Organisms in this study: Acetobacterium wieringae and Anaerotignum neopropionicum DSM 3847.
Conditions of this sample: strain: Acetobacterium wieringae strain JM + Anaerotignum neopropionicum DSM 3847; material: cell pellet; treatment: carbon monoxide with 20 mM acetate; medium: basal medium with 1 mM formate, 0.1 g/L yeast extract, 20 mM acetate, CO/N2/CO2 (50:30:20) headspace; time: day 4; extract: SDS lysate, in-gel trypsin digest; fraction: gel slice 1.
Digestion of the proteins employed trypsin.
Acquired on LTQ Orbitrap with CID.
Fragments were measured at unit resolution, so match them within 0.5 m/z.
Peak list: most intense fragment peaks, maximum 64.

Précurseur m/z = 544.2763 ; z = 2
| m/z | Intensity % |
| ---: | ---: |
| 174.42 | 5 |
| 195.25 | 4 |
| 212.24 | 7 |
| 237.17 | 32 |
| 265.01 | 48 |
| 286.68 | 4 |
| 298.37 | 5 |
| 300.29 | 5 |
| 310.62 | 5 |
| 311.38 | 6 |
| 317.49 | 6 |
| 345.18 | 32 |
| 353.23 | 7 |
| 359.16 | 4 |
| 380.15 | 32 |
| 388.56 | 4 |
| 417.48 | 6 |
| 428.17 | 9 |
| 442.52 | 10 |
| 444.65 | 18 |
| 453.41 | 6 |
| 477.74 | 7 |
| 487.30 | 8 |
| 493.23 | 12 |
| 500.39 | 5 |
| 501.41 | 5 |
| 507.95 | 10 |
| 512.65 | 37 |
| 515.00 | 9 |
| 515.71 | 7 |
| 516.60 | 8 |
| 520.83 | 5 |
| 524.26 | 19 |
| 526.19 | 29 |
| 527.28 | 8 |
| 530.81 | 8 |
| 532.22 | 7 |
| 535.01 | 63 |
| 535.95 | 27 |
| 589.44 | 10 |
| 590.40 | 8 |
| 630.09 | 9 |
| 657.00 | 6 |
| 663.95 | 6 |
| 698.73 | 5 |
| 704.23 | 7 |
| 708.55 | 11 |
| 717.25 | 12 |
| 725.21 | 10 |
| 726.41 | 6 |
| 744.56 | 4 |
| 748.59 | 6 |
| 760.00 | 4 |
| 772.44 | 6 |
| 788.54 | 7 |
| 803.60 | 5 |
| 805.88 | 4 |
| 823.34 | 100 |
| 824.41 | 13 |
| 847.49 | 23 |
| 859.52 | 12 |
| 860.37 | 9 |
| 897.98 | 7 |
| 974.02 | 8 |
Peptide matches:
#1 TYDYTVGLR (0.90)
PTMs: none; Calculated mass: 1086.5346 Da; Precursor error: +3.2 ppm; Explained intensity: 41%; Bonds covered: 3 of 8; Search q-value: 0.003; Protein: GMP synthase [glutamine-hydrolyzing] (guaA, A0A5D0WKJ9); Protein positions: 454-462
Interpreted peaks: 823.34 y7; 535.01 prec-H2O 2+; 265.01 b2; 380.15 b3; 237.17 a2; 345.18 y3; 824.41 y7 13C; 708.55 y6; 725.21 b6-H2O